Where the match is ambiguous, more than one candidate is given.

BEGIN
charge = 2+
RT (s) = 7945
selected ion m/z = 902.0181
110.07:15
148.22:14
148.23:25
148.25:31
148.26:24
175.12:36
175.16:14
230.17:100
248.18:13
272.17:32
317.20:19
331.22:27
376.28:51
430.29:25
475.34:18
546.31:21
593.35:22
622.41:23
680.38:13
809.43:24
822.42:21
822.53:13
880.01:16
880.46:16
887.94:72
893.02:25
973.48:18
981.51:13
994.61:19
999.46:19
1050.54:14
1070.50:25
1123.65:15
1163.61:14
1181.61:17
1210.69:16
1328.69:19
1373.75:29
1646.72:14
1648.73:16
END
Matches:
1. (tmt)-TVYSEATSLFVK(tmt) - 0.99
Chemical formula: C78[13C]8H137N15[15N]2O24
Calculated monoisotopic mass: 1802.0231 Da
Error: -0.8 ppm
Explained intensity: 54%
Bond coverage: 10 of 11
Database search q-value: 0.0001
Taxon: Felis catus
Fragment annotation: 230.17 (cleaved tag), 376.28 (y1+), 1373.75 (y10+), 331.22 (b1+), 430.29 (b2+), 893.02 (parent-H2O++), 809.43 (b5+), 622.41 (y3+), 593.35 (b3+), 1328.69 (b10+), 994.61 (y7+), 475.34 (y2+), 1181.61 (b9+), 880.46 (b6+), 1210.69 (y9+), 1123.65 (y8+), 1163.61 (b9-H2O+), 1050.54 (b8-H2O+), 822.53 (y5+), 680.38 (b4+), 981.51 (b7+)

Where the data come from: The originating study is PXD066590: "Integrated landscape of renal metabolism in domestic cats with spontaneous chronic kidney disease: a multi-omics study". Sample: Felis catus. Sample conditions: material: kidney medulla. Protease: trypsin. For these measurements the instrument was Orbitrap Fusion Lumos.